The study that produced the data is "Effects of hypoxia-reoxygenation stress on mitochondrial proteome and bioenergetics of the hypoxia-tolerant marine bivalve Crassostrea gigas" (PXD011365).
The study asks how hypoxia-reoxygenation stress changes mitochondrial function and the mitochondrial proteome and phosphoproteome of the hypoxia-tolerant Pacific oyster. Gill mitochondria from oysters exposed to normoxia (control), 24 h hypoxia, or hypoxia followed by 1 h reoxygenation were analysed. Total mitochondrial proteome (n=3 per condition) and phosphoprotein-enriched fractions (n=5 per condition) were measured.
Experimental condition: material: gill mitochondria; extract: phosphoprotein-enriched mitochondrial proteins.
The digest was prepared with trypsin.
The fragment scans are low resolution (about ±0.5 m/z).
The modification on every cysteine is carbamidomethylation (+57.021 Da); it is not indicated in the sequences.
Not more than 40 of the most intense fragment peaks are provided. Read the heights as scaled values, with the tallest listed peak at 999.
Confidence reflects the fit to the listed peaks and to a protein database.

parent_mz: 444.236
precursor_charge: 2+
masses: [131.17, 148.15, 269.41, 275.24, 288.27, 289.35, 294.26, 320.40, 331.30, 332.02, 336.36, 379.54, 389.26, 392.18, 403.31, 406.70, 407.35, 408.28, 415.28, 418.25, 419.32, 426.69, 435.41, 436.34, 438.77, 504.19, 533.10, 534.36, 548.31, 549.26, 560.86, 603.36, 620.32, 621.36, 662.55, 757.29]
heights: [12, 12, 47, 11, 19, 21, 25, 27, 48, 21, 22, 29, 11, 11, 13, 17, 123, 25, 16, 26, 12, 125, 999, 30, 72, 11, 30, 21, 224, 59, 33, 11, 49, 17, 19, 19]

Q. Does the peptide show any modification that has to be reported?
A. No, none.

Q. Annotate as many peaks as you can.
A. y4 = 548.31, y5++ = 331.30, y3-NH3 = 418.25, p-H2O++ = 435.41, y4 isotope = 549.26

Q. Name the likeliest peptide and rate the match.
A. {"EPIICQK": "98%"}

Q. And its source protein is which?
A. Isocitrate dehydrogenase [NADP] (Q5QGY7), residues 152 to 158; the same sequence is also encoded elsewhere (other genes: 6).